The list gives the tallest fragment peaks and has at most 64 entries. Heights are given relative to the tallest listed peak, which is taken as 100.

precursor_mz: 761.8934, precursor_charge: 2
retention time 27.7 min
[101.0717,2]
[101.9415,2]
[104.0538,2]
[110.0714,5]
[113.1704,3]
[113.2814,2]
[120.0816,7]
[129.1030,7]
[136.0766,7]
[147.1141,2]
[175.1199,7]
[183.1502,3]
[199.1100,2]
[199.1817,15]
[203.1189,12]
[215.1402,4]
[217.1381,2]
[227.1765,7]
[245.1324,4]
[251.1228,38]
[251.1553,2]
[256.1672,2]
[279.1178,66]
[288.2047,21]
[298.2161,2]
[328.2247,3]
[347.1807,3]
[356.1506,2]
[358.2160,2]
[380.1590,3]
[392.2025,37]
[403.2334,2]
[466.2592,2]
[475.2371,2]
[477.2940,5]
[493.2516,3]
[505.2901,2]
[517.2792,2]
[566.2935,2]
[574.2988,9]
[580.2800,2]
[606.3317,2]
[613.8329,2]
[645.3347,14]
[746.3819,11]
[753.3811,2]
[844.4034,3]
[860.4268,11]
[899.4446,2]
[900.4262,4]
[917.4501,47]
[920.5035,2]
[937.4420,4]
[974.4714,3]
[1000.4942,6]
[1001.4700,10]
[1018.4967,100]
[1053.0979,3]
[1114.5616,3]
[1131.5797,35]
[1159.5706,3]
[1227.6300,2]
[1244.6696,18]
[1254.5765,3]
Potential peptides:
1. FMLITGNTAGNDLR - confident
Mods: none
Formula: C65H107N19O21S
Calculated mass: 1521.7610 Da
Precursor mass error: +7.4 ppm
Bonds covered: 12 of 13
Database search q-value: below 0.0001
Protein match: Valine--tRNA ligase (valS, A0A8S0XA20)
Position in protein: 558-571
Stretches of unproven order: F1-M2
Interpreted peaks:
* 1018.4967 = y10
* 279.1178 = b2
* 917.4501 = y9
* 251.1228 = a2
* 392.2025 = b3
* 1131.5797 = y11
* 288.2047 = y2
* 1244.6696 = y12
* 199.1817 = int. LI-CO
* 645.3347 = y6
* 746.3819 = y7
* 860.4268 = y8
* 1001.4700 = y10-NH3
* 574.2988 = y5
* 120.0816 = F immonium
* 227.1765 = int. LI
* 175.1199 = y1
* 1000.4942 = y10-H2O
* 477.2940 = a4
* 900.4262 = y9-NH3
* 215.1402 = int. IT
* 245.1324 = int. ML
* 1114.5616 = y11-NH3
* 328.2247 = int. LIT
* 104.0538 = M immonium
* 613.8329 = y12-H2O(2+)
* 505.2901 = b4
* 217.1381 = int. ML-CO
* 606.3317 = b5
* 899.4446 = y9-H2O
* 1227.6300 = y12-NH3
* 358.2160 = int. MLI
* 517.2792 = y4
* 753.3811 = precursor-NH3(2+)
* 403.2334 = y3
* 566.2935 = y11(2+)

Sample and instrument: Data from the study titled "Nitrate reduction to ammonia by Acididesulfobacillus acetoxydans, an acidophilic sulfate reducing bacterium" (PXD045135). Sample from Acididesulfobacillus acetoxydans. Recorded for this sample: strain: DSM 29876; material: cells; medium: anoxic basal medium with glycerol and yeast extract; time: mid-exponential phase; treatment: nitrate as electron acceptor (20 mM nitrate). Protein digestion was performed with trypsin. Instrument: Orbitrap Exploris 480, HCD.